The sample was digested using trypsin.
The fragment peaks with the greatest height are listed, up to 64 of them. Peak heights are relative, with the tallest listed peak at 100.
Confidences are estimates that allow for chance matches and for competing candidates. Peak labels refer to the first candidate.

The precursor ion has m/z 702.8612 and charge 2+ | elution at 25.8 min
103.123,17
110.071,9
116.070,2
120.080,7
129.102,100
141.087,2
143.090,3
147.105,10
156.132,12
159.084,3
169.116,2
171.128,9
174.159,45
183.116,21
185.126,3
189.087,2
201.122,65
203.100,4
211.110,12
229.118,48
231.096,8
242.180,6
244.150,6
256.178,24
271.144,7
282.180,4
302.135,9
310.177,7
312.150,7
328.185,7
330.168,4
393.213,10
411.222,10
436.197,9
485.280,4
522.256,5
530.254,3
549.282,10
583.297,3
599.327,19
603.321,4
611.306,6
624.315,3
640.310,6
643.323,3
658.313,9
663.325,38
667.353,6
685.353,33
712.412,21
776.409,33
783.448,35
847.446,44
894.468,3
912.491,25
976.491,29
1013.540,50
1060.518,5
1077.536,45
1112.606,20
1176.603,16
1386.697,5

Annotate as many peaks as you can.
201.122 a2 | 1013.540 y9-CH4SO | 229.118 b2 | 1077.536 y9 | 847.446 y7 | 663.325 y5 | 783.448 y7-CH4SO | 776.409 y6 | 976.491 y8 | 912.491 y8-CH4SO | 712.412 y6-CH4SO | 1112.606 y10-CH4SO | 599.327 y5-CH4SO | 1176.603 y10 | 211.110 b2-H2O | 411.222 b4-H2O | 549.282 y4 | 436.197 y3 | 302.135 int. TEA | 310.177 b3-H2O | 328.185 b3 | 611.306 b6-H2O | 1060.518 y9-NH3 | 330.168 int. VTE | 485.280 y4-CH4SO

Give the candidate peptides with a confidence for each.
1. EVVTEAINIM[Oxidation]NR (99%)

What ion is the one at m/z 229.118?
The peak at m/z 229.118 is b2: the first 2 residues (EV), charge 1+.